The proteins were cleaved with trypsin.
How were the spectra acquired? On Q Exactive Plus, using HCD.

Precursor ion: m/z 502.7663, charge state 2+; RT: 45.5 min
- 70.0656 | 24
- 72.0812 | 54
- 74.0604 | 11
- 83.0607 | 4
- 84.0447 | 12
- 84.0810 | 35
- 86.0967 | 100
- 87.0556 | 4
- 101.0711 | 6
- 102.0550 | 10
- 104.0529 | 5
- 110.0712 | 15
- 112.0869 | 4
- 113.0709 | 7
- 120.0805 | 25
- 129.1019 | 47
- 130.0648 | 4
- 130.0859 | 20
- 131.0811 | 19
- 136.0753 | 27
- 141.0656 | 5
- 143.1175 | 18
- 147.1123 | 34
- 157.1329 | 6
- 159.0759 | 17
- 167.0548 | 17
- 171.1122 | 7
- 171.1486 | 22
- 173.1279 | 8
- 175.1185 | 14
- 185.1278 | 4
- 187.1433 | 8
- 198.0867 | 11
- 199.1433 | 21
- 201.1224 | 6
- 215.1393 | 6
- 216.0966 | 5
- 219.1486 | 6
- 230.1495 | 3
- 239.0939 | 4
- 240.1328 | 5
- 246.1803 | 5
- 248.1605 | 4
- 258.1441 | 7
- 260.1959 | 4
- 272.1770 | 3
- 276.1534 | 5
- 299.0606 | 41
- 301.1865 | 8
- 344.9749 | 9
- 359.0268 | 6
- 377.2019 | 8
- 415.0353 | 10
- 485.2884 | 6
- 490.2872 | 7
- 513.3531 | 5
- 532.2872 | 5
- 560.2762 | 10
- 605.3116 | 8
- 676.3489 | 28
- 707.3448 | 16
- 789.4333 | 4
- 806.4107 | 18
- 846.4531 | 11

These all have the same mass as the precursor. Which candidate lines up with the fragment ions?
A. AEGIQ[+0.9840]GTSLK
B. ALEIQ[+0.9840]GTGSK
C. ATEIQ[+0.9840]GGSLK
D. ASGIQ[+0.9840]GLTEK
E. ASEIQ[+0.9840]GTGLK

D
The matched b and y ions number 2 for A, 2 for B, 2 for C, 9 for D and 4 for E.

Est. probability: 98%
Labelled peaks: y1 147.1123; y2 276.1534; y3 377.2019; y4 490.2872; y6 676.3489; y7 789.4333; y8 846.4531; b2 159.0759; b3 216.0966; y1-H2O 129.1019; y1-NH3 130.0859; y2-H2O 258.1441; b2-H2O 141.0656; b3-H2O 198.0867; a2 131.0811; T immonium 74.0604; E-H2O immonium 84.0447; K-NH3 immonium 84.0810; L/I immonium 86.0967; E immonium 102.0550